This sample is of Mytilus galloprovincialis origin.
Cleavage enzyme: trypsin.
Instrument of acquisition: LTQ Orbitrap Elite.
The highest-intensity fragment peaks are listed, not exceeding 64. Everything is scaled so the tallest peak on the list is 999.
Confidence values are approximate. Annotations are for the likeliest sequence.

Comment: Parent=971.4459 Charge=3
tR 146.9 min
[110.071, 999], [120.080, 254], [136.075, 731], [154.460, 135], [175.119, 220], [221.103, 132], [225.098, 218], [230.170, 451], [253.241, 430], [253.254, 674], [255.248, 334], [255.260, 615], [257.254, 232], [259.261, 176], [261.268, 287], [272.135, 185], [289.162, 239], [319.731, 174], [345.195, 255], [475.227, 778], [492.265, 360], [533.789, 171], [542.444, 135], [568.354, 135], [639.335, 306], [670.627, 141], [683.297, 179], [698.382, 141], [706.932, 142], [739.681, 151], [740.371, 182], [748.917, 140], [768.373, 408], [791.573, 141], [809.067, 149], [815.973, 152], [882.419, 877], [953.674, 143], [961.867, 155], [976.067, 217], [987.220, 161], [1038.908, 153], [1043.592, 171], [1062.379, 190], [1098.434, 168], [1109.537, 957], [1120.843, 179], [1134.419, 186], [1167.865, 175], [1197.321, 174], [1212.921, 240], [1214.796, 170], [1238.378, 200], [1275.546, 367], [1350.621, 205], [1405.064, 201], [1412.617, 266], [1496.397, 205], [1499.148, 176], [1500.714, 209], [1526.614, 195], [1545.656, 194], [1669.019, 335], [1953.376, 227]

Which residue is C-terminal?
It is arginine (R).

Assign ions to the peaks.
y1 at 175.119, y2 at 289.162, y4 at 475.227, y11 at 1275.546, y12 at 1412.617, b1 at 345.195, b2 at 492.265, b3 at 639.335, b4 at 768.373, b5 at 882.419, b8 at 1109.537, b11 at 1500.714, y2-NH3 at 272.135, internal HS at 225.098, imm(H) at 110.071, imm(F) at 120.080, imm(Y) at 136.075, whole tag at 230.170

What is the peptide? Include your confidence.
(+229.16)-DFFENIGGYVEHSQLNNEDGENR
Match confidence: confident, 99%